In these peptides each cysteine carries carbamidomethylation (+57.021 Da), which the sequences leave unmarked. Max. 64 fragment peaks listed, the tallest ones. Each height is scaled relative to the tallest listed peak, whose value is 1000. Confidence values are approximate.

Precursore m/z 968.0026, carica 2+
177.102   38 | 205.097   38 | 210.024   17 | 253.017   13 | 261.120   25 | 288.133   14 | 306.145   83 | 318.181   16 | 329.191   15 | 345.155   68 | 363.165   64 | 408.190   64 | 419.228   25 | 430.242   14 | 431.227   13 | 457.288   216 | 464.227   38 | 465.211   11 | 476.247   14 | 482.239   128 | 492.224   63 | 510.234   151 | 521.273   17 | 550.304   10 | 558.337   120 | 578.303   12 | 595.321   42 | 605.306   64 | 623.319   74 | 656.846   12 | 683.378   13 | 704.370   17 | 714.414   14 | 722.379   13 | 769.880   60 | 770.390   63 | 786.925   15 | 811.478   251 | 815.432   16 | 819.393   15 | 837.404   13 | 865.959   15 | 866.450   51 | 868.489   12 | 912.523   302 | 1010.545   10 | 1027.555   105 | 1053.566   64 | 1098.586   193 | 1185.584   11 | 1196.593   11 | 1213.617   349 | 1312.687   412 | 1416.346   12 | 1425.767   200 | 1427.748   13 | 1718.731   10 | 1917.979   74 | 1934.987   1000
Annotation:
- 457.288: y4
- 558.337: y5 +T
- 811.478: y8 +PGV
- 912.523: y9 +T
- 1027.555: y10 +D
- 1098.586: y11 +A
- 1213.617: y12 +D
- 1312.687: y13 +V
- 656.846: y13^2
- 1425.767: y14 +I
- 786.925: y15^2 +F
- 815.432: y16^2 +G
- 865.959: y17^2 +T
- 205.097: b2 +GF
- 306.145: b3 +T
- 363.165: b4 +G
- 510.234: b5 +F
- 623.319: b6 +I
- 722.379: b7 +V
- 837.404: b8 +D
- 1196.593: y12-NH3
- 288.133: b3-H2O
- 345.155: b4-H2O
- 492.224: b5-H2O
- 605.306: b6-H2O
- 704.370: b7-H2O
- 177.102: a2
- 482.239: a5
- 595.321: a6
- 1934.987: precursor
- 318.181: int GFI
- 419.228: int TGFI
Peptide call: GFTGFIVDADTPGVTPGRK, 0.99
Modified residues: none
Molecular formula: C87H135N23O27
Precursor mass error: +0.4 ppm
Protein: Medium-chain specific acyl-CoA dehydrogenase, mitochondrial (NEMVEDRAFT_v1g125111, A7SNP7)
Protein positions: 185-203
Organism: Nematostella vectensis
Order not fixed by the main ion series: G1-F2, P12-V14, P16-K19

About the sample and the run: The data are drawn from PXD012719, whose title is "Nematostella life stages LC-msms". organism=Nematostella vectensis. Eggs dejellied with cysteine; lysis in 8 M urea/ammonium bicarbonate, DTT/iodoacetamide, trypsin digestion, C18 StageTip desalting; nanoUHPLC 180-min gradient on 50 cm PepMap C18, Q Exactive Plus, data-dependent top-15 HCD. Digestion was done with trypsin. The peak lists were processed by MaxQuant, which moves fragments of known charge to their 1+ m/z.